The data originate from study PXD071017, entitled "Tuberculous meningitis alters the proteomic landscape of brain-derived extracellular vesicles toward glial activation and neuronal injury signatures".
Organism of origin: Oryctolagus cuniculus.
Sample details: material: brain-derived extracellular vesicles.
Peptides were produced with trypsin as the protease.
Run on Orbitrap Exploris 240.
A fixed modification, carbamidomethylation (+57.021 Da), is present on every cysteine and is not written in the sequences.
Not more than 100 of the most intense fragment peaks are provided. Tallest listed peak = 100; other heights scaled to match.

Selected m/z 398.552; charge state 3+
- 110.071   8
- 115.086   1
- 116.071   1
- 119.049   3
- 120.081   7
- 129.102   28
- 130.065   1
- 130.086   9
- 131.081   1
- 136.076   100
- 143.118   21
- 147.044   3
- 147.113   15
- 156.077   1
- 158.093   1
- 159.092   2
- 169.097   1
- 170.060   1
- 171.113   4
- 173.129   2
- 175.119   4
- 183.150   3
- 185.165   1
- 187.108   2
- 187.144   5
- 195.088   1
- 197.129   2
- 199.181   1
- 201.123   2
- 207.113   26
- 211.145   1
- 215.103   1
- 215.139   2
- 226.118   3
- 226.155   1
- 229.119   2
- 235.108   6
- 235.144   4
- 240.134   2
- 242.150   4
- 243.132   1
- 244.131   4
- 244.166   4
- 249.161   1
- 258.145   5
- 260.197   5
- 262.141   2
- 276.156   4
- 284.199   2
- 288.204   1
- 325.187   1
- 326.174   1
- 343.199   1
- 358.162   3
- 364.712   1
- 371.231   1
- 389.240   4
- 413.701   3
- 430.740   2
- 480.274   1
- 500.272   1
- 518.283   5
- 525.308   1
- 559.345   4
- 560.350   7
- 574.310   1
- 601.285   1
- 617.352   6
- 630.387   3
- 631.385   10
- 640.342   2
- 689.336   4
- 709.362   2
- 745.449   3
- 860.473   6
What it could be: {"AYVDKVEELK": 0.99}
Theoretical neutral mass: 1192.6340 Da | Explained intensity: 61% | Backbone bonds with an ion: 8 of 9 | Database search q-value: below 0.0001 | Protein's organism: Oryctolagus cuniculus
Labelled peaks:
* 129.102 = y_1-H2O
* 130.086 = y_1-NH3
* 136.076 = imm(Y)
* 147.113 = y_1
* 187.108 = int VD-CO
* 201.123 = int VE-CO
* 207.113 = a_2
* 215.103 = int VD
* 215.139 = int EL-CO
* 229.119 = int VE
* 235.108 = b_2
* 243.132 = int EL
* 244.131 = int DK
* 260.197 = y_2
* 343.199 = int VDK
* 358.162 = int VEE
* 364.712 = y_6-NH3++
* 371.231 = y_3-H2O
* 389.240 = y_3
* 430.740 = y_7++
* 480.274 = y_8++
* 500.272 = y_4-H2O
* 518.283 = y_4
* 617.352 = y_5
* 745.449 = y_6
* 860.473 = y_7